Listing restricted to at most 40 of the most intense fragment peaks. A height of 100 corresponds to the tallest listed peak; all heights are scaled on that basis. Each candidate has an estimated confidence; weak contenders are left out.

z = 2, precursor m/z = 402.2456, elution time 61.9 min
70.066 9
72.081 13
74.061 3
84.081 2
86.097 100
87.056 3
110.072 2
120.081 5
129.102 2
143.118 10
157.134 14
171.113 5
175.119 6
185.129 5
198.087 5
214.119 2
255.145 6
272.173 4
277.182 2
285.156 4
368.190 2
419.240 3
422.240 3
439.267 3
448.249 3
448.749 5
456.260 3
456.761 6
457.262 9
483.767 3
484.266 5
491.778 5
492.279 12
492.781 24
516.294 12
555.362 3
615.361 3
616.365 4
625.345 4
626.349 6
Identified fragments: {"y1 +R": 175.119, "y2 +P": 272.173, "b2 +AL": 185.129, "y2-NH3": 255.145, "a2": 157.134, "immonium P": 70.066, "immonium L/I": 86.097, "immonium F": 120.081}
Proposed peptide: ALLFSPR, 0.55
Neutral mass: 802.477 Da

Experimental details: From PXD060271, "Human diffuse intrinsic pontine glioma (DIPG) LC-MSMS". Source organism: Homo sapiens. Recorded for this sample: material: cells; extract: anti-Flag immunoprecipitation. Protein cleavage by trypsin. Which instrument and fragmentation? Q Exactive HF and HCD.